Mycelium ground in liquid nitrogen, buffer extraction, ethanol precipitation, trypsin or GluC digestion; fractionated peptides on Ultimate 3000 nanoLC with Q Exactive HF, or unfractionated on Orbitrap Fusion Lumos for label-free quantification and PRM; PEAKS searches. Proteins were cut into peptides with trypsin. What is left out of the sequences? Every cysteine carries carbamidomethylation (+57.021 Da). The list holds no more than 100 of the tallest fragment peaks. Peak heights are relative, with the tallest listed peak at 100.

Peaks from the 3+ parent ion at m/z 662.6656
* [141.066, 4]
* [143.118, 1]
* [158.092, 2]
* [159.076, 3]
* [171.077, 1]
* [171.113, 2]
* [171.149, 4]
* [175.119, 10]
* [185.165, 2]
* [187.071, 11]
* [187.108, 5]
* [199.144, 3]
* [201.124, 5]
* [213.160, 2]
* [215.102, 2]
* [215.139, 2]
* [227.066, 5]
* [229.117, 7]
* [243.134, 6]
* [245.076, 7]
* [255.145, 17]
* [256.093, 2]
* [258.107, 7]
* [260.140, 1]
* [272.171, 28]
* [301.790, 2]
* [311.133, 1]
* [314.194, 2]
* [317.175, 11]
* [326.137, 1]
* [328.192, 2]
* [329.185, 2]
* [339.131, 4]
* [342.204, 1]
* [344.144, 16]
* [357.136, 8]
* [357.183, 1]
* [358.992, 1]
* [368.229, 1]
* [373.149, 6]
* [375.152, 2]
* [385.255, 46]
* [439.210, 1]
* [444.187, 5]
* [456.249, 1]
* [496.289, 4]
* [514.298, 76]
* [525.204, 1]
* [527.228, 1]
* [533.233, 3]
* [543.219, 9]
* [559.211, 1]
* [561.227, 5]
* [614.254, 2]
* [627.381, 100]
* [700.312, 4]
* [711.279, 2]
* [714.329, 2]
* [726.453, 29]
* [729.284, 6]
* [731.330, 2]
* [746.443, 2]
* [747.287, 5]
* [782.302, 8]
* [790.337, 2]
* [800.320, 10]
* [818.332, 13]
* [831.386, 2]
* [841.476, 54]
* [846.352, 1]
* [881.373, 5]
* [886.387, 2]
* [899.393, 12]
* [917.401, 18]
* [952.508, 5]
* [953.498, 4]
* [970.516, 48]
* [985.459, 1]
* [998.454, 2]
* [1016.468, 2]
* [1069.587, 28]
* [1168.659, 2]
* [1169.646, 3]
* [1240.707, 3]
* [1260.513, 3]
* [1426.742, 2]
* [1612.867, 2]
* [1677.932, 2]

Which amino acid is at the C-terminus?
R, arginine.

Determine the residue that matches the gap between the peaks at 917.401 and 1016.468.
The peaks are 99.067 apart, matching valine (V) with residue mass 99.068.

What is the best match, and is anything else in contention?
ADSTWGEAVVEDVLELPR
P(correct): 0.99
Not ruled out: none in contention

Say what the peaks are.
{"627.381": "y5", "514.298": "y4", "841.476": "y7", "970.516": "y8", "385.255": "y3", "726.453": "y6", "1069.587": "y9", "272.171": "y2", "917.401": "b9", "255.145": "y2-NH3", "344.144": "int VED", "818.332": "b8", "899.393": "b9-H2O", "187.071": "b2", "175.119": "y1", "800.320": "b8-H2O", "543.219": "b5-H2O", "357.136": "b4-H2O", "245.076": "int ED", "258.107": "int GEA", "229.117": "int VE", "729.284": "b7-H2O", "373.149": "int WGE", "243.134": "int LE", "227.066": "int ED-H2O", "747.287": "b7", "444.187": "int WGEA", "201.124": "int VE-CO", "952.508": "y8-H2O", "187.108": "int DV-CO", "561.227": "b5", "171.149": "int VV-CO", "953.498": "y8-NH3", "496.289": "y4-H2O", "159.076": "a2", "199.144": "int VV", "533.233": "a5", "375.152": "b4", "215.139": "int LE-CO", "1168.659": "y10", "185.165": "int VL-CO", "314.194": "y5^2", "171.113": "int AV", "998.454": "b10-H2O", "790.337": "a8", "256.093": "b3-H2O", "1016.468": "b10", "215.102": "int DV", "213.160": "int VL", "158.092": "y1-NH3", "326.137": "int VED-H2O", "143.118": "int AV-CO", "342.204": "int VLE", "368.229": "y3-NH3"}

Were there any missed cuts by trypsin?
Zero.

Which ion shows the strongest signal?
m/z 627.381 = y5; the last 5 residues (LELPR), charge 1+.

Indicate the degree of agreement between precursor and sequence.
Error in ppm: +0.4 (calculated m/z 662.6653).